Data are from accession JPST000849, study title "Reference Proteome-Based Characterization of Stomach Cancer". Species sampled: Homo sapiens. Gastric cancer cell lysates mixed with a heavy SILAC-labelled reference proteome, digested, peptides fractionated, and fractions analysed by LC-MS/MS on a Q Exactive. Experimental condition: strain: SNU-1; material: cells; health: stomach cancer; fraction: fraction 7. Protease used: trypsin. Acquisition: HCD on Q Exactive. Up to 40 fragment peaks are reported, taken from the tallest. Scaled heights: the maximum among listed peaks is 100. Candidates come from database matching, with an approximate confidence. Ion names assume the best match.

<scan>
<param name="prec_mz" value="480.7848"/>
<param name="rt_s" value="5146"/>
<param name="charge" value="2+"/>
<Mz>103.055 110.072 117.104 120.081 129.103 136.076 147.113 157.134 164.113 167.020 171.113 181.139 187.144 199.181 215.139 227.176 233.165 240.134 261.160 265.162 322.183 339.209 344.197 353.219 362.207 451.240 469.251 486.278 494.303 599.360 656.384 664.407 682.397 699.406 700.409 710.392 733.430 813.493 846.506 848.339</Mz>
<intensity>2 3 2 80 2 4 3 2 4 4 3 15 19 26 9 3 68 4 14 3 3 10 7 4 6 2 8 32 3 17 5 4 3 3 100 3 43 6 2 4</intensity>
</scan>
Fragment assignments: y(1) +R(+6) at 181.139, y(3) +GT at 339.209, y(4) +F at 486.278, y(5) +I at 599.360, y(6) +T at 700.409, y(7) +I at 813.493, b(2) +FI at 261.160, b(3) +T at 362.207, y(1)-NH3 at 164.113, y(2)-NH3 at 265.162, y(3)-NH3 at 322.183, y(4)-NH3 at 469.251, y(6)-H2O at 682.397, b(3)-H2O at 344.197, a(2) at 233.165, int(IT-CO) at 187.144, int(IT) at 215.139, immonium F at 120.081
Best match: FITIFGTR(+6)
Conf.: very strong
Other possibilities: none found
Mods: a heavy SILAC label on R8 | Chemical formula: C40[13C]6H71N11O11 | Error: +1.5 ppm | Backbone bonds with an ion: 6 of 7 | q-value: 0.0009 | Order taken from the database: G6-T7